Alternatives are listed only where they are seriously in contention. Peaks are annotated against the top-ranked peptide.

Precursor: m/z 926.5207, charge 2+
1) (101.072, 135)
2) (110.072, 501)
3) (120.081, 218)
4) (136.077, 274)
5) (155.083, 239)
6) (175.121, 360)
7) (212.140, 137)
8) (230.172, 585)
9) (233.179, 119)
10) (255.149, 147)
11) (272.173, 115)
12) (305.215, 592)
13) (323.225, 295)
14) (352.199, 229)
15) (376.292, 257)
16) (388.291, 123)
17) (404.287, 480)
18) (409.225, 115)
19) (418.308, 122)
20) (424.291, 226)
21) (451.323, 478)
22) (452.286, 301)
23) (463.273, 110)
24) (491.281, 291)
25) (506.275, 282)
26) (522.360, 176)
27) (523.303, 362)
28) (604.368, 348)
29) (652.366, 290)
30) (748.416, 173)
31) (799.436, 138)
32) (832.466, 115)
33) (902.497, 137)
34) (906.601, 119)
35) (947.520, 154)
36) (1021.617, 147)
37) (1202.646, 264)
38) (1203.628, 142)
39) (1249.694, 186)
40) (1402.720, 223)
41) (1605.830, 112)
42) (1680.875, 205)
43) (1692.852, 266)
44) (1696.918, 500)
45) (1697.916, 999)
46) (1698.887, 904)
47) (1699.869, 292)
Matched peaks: 175.121 (y1 +R); 272.173 (y2 +P); 506.275 (y4 +AY); 404.287 (b1 +(tmtpro)-V); 604.368 (b3 +AE); 748.416 (b5 +SG); 902.497 (b7 +PG); 255.149 (y2-NH3); 376.292 (a1); 120.081 (imm F); 136.077 (imm Y); 305.215 (cleaved tag)
Rank 1: (tmtpro)-VAESGPGLAFIAYPR (secure)
Monoisotopic mass: 1851.0215 Da | Intensity explained: 26% | Measured neutral mass: 1851.027 Da | Order not fixed by the main ion series: A2-E3, S4-G5, P6-G7, L8-I11, A12-Y13

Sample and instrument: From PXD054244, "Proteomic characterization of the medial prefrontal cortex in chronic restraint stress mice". Organism: Mus musculus. Conditions of this sample: material: medial prefrontal cortex. Protease used: trypsin. MS used: Orbitrap Fusion Lumos.